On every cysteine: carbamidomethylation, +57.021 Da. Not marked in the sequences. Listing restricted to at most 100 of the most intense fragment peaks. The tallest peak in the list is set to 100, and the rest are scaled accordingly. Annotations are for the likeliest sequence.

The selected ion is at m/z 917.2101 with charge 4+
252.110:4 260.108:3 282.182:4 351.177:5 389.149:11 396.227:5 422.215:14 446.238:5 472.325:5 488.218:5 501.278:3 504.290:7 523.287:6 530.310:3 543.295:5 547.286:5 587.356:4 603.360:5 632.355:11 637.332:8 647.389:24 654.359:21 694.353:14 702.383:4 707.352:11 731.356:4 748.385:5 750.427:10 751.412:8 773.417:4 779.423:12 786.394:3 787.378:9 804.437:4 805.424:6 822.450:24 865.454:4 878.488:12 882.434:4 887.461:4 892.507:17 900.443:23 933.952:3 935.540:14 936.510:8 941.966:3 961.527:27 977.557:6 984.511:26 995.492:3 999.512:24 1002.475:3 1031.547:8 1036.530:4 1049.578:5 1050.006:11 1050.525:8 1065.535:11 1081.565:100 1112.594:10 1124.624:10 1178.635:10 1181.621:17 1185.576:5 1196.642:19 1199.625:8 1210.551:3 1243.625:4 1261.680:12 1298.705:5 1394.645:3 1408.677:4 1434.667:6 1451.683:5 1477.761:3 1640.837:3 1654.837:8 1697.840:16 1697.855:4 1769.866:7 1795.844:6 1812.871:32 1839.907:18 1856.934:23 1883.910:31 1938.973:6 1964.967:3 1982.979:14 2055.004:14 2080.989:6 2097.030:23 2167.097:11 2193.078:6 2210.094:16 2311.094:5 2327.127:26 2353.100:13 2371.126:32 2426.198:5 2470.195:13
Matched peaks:
y4	504.290
y5	603.360
y6	750.427
y7	878.488
y8	977.557
y9	1124.624
y10	1261.680
y12	1477.761
y13	1640.837
y14	1697.840
y16^2	941.966
y18	2097.030
y19	2210.094
y20^2	1185.576
b9	936.510
y17-NH3	1964.967
y19-NH3	2193.078
y20-NH3	2353.100
b5-H2O	523.287
b6-H2O	637.332
b8-H2O	805.424
Best match: QILDANPALNFVCIDVANGYSEHFVQFVSK[+43.0058]AR
Match confidence: 70%
Alternative assignments: something unlisted (30%)
Measured neutral mass: 3664.811 Da

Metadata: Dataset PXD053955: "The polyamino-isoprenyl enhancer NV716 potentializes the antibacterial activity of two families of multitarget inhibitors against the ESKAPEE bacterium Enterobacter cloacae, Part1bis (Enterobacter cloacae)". Sample origin: Enterobacter cloacae. Recorded for this sample: strain: ATCC 23355; material: cell lysate; extract: streptavidin enrichment of click-labelled proteins. The digestion used trypsin. The instrument in this experiment was Q Exactive Plus. Fragments with a clear isotope pattern were recalculated as singly charged ions.